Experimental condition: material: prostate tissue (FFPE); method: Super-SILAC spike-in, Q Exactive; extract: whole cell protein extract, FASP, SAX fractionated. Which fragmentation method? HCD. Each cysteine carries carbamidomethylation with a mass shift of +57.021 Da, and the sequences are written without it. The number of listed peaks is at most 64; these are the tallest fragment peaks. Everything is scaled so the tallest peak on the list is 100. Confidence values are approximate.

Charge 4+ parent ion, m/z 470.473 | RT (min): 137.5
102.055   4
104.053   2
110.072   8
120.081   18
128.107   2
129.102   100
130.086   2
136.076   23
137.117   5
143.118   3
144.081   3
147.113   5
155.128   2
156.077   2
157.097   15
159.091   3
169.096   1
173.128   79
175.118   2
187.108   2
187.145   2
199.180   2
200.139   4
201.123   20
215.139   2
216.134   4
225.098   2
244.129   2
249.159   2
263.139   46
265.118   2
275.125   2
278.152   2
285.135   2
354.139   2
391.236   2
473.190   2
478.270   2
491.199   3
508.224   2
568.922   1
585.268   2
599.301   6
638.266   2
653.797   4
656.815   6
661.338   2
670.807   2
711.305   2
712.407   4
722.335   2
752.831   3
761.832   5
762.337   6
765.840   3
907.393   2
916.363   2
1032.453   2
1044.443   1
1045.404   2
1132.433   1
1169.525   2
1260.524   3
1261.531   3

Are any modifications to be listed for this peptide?
Yes, deamidation on N6.

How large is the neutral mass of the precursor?
1877.863 Da, which is the difference m/z − 1.00728 multiplied by 4.

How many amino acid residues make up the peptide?
Number of residues: 16.

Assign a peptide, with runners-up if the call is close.
GVSLTN[Deamidated]HHFYDESKPF, confident

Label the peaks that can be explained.
102.055: immonium E
110.072: immonium H
120.081: immonium F
129.102: a2+
136.076: immonium Y
157.097: b2+
169.096: internal VS-H2O
173.128: internal SL-CO
187.108: internal VS
187.145: internal LT-CO
201.123: internal SL
215.139: internal LT
216.134: a3+
244.129: b3+
263.139: y2+
275.125: internal HH
285.135: internal HF
354.139: internal TN[Deamidated]H
391.236: y3+
478.270: y4+
491.199: internal TN[Deamidated]HH
508.224: y12+++
585.268: y9++
653.797: y10++
711.305: y11++
722.335: y6+
752.831: y12-H2O++
761.832: y12++
762.337: y12++ M+1
1169.525: y9+